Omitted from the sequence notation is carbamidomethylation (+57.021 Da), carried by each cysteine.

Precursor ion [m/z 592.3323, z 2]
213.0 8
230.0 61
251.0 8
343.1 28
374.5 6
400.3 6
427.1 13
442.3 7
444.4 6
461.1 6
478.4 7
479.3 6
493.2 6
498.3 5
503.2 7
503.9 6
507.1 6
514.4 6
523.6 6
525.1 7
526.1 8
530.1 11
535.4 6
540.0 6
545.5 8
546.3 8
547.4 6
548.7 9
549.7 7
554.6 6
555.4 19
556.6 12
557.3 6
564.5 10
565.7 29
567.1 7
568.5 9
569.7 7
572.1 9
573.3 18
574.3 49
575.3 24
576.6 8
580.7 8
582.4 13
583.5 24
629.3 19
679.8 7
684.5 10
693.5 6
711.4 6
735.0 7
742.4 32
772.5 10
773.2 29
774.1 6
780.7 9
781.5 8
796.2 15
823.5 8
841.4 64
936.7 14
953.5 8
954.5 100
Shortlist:
1. EAVDTLIVIPN, probable
Calculated mass: 1182.6496 Da
Matched intensity: 42%
Protein: Cell division protein FtsZ (ftsZ, P17865)
Taxon: Bacillus subtilis
Neutral mass: 1182.650 Da
Order not shown by the fragments: E1-L6, P10-N11
Identified fragments:
230.0 → y2+
343.1 → y3+
442.3 → y4+
555.4 → y5+
629.3 → b6+
742.4 → b7+
841.4 → b8+
954.5 → b9+
213.0 → y2-NH3+
498.3 → b5-H2O+
823.5 → b8-H2O+
583.5 → precursor-H2O++

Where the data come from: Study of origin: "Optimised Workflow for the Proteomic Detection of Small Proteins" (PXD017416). Derived from Bacillus subtilis subsp. subtilis str. 168. Recorded for this sample: strain: 168 trp+; material: cells (intracellular proteins); extract: Lys-C digest; method: LTQ Orbitrap Elite, CID. Tandem mass spectra were obtained by CID. Fragment tolerance: 0.5 m/z.